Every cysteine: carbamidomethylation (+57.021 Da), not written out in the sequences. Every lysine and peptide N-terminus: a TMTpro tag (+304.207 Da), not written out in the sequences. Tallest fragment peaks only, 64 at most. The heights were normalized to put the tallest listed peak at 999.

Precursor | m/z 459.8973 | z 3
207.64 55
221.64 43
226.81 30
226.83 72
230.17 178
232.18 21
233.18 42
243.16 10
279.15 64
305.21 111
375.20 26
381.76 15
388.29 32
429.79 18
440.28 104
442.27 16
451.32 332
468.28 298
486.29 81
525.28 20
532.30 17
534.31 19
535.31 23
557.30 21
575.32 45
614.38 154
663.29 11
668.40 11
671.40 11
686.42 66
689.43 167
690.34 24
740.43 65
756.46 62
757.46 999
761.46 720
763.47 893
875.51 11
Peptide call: HDMDSLAER
Certainty: probable, 90%
Calculated monoisotopic mass: 1376.6679 Da | Share of listed intensity explained: 7% | Precursor neutral mass: 1376.670 Da
Assigned peaks: b1^2 = 221.64; b2^2 = 279.15; whole tag = 305.21; y3 = 375.20; b1 = 442.27; b2 = 557.30; y5 = 575.32; y6 = 690.34

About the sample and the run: Digestion enzyme: trypsin. Measured on Orbitrap Fusion Lumos.